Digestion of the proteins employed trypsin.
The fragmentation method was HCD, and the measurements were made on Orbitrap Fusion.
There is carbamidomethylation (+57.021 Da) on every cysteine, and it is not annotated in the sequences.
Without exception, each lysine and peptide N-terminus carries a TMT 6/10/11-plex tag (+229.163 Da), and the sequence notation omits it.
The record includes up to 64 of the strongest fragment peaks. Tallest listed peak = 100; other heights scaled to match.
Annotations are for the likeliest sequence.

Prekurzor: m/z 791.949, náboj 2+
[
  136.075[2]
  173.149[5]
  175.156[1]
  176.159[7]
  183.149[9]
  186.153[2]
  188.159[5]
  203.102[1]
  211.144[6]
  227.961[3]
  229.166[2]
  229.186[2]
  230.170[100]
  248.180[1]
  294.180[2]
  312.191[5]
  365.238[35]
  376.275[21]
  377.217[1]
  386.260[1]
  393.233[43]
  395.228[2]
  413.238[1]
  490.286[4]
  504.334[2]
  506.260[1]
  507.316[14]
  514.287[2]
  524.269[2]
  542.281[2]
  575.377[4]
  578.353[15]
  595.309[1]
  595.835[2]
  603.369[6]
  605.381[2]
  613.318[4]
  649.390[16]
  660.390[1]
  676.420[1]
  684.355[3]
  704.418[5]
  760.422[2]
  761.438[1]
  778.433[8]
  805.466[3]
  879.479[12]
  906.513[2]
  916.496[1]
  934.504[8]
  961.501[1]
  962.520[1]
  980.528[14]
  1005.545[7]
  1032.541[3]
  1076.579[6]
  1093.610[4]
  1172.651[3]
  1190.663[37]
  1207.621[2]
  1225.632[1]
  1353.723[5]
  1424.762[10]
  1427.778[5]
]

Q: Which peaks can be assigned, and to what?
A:
y1: 376.275
y2: 507.316
y3: 578.353
y4: 649.390
y5: 778.433
y6: 879.479
y7: 980.528
y8: 1093.610
y9: 1190.663
y9²⁺: 595.835
b1: 393.233
b2: 490.286
b3: 603.369
b4: 704.418
b5: 805.466
b6: 934.504
b7: 1005.545
b8: 1076.579
b9: 1207.621
y5-H2O: 760.422
y7-H2O: 962.520
y9-H2O: 1172.651
b6-H2O: 916.496
a1: 365.238
a3: 575.377
a4: 676.420
a6: 906.513
int. PL-CO: 183.149
int. TT: 203.102
int. PL: 211.144
int. PLT-H2O: 294.180
int. PLT: 312.191
int. PLTT: 413.238
int. PLTTE: 542.281
int. PLTTEA: 613.318
Imm-Y: 136.075
cleaved tag: 230.170

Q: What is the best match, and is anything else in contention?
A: YPLTTEAAMK
Confidence: confident
Also possible: none

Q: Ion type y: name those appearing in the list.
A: y1, y2, y3, y4, y5, y6, y7, y8 and y9.

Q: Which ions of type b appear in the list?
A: b1, b2, b3, b4, b5, b6, b7, b8 and b9.

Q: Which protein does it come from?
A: IP17216p (RpL23a, A1A6X4), residues 192 to 201.